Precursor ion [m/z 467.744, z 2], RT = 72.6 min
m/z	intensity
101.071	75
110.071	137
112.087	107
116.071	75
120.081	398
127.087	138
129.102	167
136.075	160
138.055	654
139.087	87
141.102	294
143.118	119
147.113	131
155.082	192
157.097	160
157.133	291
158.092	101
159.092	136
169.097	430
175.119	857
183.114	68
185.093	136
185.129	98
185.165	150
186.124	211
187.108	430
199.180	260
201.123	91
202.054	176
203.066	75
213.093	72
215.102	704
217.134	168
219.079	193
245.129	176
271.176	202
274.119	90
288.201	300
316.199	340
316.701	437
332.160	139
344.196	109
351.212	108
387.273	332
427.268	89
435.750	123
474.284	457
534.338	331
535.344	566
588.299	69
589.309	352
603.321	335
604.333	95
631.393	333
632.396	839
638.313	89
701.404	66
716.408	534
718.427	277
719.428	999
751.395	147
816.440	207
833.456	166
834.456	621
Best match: AM(+15.99)IEWLR, 0.99
PTMs: oxidation on M2
Elemental formula: C42H67N11O11S
Monoisotopic mass: 933.4742 Da
Bonds covered: 5 of 6
Protein: Exodeoxyribonuclease III (Xth) (xthA2, Q1LP51)
Protein positions: 134-140
Taxon: Cupriavidus metallidurans
Peak identities: 112.09 is Imm-R-NH3 | 155.08 is b2-CH4SO | 158.09 is y1-NH3 | 159.09 is Imm-W | 175.12 is y1 | 219.08 is b2 | 271.18 is y2-NH3 | 288.20 is y2 | 332.16 is b3 | 474.28 is y3 | 603.32 is y4 | 716.41 is y5
Looks chimeric with: VDSPFVLR/2 at m/z 466.76, with 215.10 is b2 | 387.27 is y3 | 534.34 is y4 | 631.39 is y5 | 718.43 is y6 | 833.46 is y7

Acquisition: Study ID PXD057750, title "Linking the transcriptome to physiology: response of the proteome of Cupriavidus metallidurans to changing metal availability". Biological source: Cupriavidus metallidurans CH34. The proteins underwent trypsin digestion. Instrument: Orbitrap Exploris 480, HCD.